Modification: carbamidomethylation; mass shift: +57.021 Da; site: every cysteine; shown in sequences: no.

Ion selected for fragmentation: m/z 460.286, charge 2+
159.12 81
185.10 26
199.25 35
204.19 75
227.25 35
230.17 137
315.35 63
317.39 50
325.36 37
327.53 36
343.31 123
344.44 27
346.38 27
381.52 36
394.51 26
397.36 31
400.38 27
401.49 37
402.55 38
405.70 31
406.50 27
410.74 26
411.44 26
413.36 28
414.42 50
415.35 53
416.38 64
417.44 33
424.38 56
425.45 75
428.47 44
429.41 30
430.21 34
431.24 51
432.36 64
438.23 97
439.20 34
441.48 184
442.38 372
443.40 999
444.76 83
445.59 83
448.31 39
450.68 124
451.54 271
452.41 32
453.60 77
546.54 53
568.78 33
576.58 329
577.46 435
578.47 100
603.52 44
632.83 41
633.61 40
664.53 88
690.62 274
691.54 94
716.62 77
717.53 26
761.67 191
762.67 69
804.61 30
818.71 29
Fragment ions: 159.12 b2; 204.19 y2; 230.17 b3; 317.39 y3; 325.36 b4-H2O; 343.31 b4; 451.54 precursor-H2O++; 577.46 y5; 578.47 y5 M+1; 603.52 b6; 690.62 y6; 691.54 y6 M+1; 716.62 b7; 717.53 b7 M+1; 761.67 y7; 762.67 y7 M+1
Ranked matches:
1. TGALLFIGK - 99%
Modified residues: none
Formula: C44H74N10O11
Bond coverage: 5 of 8
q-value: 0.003
Observed mass: 918.557 Da
Order taken from the database: T1-G2, L5-F6, G8-K9

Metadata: Sample species: Homo sapiens. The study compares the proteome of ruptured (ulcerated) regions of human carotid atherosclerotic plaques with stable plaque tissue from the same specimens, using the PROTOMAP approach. Recorded for this sample: material: carotid atherosclerotic plaque tissue; clinical group: carotid atherosclerosis; method: SDS-PAGE in-gel tryptic digest, label-free LC-MS/MS; fraction: gel band 11. Enzyme: trypsin. Fragmented using CID. Expect fragment mass errors of up to 0.5 m/z.